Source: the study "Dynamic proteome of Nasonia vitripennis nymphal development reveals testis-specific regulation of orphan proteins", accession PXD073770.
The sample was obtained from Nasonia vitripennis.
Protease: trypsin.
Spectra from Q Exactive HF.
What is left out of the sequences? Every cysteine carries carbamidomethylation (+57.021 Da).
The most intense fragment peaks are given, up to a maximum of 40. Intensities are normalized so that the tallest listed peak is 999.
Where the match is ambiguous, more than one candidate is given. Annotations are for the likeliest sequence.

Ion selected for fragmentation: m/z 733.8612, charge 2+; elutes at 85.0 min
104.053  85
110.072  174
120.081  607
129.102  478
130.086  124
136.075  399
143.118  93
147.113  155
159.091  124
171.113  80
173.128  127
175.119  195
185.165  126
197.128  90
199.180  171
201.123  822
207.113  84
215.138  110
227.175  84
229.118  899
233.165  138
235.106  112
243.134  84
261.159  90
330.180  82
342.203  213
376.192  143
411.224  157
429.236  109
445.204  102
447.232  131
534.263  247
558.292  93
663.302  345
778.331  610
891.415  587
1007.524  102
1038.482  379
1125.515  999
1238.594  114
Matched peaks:
imm F 120.08
y1 175.12
int. LI-CO 199.18
a2 201.12
int. SF-CO 207.11
int. LI 227.18
b2 229.12
int. FL-CO 233.17
int. SF 235.11
int. FL 261.16
b3 342.20
y3 376.19
b4-H2O 411.22
b4 429.24
y4 447.23
y5 534.26
b5-H2O 558.29
y6 663.30
y7 778.33
y8 891.42
y9 1038.48
y10 1125.52
y11 1238.59
Top hit: DLISFLDESASNR (99%)
Modified residues: none; Mass error: +2.0 ppm; Share of listed intensity explained: 74%; Bond coverage: 10 of 12; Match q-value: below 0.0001; Taxon: Nasonia vitripennis; Measured neutral mass: 1465.708 Da